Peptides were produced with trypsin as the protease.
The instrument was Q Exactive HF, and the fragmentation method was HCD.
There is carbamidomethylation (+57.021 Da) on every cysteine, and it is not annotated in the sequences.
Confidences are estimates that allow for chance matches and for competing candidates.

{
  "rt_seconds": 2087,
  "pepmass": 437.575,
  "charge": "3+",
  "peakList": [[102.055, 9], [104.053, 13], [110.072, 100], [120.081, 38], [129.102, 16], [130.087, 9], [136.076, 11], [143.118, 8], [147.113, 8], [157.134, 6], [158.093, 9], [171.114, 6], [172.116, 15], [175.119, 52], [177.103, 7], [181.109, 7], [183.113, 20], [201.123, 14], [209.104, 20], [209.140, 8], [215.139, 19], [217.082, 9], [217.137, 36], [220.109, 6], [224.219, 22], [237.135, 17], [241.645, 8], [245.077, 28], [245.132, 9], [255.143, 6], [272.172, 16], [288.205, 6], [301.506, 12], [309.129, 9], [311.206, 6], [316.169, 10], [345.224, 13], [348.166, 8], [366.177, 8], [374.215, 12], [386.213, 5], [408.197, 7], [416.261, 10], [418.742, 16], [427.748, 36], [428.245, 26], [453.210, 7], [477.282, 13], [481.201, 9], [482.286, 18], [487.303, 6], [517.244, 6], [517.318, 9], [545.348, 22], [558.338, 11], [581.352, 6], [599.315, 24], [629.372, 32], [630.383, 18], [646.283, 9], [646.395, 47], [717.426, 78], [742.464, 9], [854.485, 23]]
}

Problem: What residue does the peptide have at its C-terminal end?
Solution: R, arginine.

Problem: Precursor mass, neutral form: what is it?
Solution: Mass (neutral) 1309.703 Da, computed as (m/z − 1.00728) × 3.

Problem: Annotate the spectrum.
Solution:
- y1, 175.119
- y2, 288.205
- y5, 545.348
- y6, 646.395
- y7, 717.426
- y8, 854.485
- y8^2, 427.748
- y9^2, 477.282
- y11^2, 599.315
- y1-NH3, 158.093
- y6-NH3, 629.372
- y8-H2O^2, 418.742
- a2, 201.123
- int. HA-CO, 181.109
- int. HA, 209.104
- int. VH-CO, 209.140
- int. DE-CO, 217.082
- int. VH, 237.135
- int. DE, 245.077
- int. EVH-H2O, 348.166
- int. EVH, 366.177
- imm. E, 102.055
- imm. H, 110.072

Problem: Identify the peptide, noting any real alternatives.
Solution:
1. LDEVHATGSLLR | near certain

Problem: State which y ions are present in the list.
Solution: y1, y2, y5, y6, y7, y8, y9 and y11.

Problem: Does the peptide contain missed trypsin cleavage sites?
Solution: Missed cleavages: none.

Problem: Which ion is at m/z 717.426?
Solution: The signal at m/z 717.426 corresponds to y7, namely the last 7 residues (ATGSLLR), charge 1+.

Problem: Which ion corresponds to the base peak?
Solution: That's imm. H at m/z 110.072, in other words the immonium ion of histidine.